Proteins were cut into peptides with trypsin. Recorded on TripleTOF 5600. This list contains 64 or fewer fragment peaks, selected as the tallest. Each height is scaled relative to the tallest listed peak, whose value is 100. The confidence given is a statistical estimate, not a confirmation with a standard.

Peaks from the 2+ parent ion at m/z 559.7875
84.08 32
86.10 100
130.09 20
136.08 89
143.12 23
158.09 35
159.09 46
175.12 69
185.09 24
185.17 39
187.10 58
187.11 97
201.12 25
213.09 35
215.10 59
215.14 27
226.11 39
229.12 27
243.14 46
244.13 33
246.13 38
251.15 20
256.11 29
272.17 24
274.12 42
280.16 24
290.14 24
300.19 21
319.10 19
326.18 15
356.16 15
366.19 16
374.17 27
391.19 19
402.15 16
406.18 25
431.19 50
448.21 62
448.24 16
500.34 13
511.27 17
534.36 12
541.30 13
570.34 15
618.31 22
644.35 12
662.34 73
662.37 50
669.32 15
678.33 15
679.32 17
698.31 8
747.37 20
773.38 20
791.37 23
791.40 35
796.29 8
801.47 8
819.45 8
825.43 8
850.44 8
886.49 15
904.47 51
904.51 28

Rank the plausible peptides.
DVLETLGTDR
Chance of being right: 99%

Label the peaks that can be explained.
86.10 [L/I immonium], 187.11 [a2], 662.34 [y6], 175.12 [y1], 448.21 [y4], 904.47 [y8], 431.19 [y4-NH3], 158.09 [y1-NH3], 791.40 [y7], 374.17 [y3-NH3], 290.14 [y2], 300.19 [a3], 773.38 [y7-H2O], 391.19 [y3]

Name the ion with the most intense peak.
m/z 86.10 is labelled L/I immonium, which refers to the immonium ion of leucine or isoleucine.